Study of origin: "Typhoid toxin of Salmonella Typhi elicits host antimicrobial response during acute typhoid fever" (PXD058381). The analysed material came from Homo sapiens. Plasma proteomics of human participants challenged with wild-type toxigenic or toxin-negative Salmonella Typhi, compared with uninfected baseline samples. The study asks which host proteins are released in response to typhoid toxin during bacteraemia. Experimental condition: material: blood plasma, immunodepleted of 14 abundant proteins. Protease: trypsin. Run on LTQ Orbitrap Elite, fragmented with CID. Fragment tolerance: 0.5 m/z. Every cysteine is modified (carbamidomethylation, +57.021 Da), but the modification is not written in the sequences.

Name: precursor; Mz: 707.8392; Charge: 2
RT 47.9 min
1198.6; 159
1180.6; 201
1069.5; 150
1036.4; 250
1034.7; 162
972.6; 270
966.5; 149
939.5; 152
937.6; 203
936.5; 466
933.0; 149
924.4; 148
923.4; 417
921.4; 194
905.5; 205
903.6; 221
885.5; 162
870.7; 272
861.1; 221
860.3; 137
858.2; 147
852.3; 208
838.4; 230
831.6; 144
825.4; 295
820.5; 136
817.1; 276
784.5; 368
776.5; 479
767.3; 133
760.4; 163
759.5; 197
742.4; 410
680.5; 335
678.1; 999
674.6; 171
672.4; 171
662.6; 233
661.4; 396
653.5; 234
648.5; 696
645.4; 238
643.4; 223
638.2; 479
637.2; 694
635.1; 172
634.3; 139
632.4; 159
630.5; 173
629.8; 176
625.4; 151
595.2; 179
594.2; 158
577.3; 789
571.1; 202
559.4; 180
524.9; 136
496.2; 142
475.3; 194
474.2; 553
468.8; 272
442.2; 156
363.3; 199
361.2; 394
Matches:
* [Gln->pyro-Glu]-QYGFCKATLSEK (prob. 99%)
Calculated monoisotopic mass: 1413.6599 Da | Backbone bonds with an ion: 6 of 11 | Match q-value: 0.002 | Source protein: Alpha-2-HS-glycoprotein (AHSG, P02765) | Residues: 226-237 | Precursor neutral mass: 1413.664 Da | Stretches of unproven order: Q1-F4, S10-K12
Annotated peaks: 363.3 y3 | 577.3 y5 | 648.5 y6 | 776.5 y7 | 936.5 y8 | 468.8 y8^2 | 767.3 b6 | 838.4 b7 | 939.5 b8 | 559.4 y5-H2O | 921.4 b8-H2O | 937.6 y8+i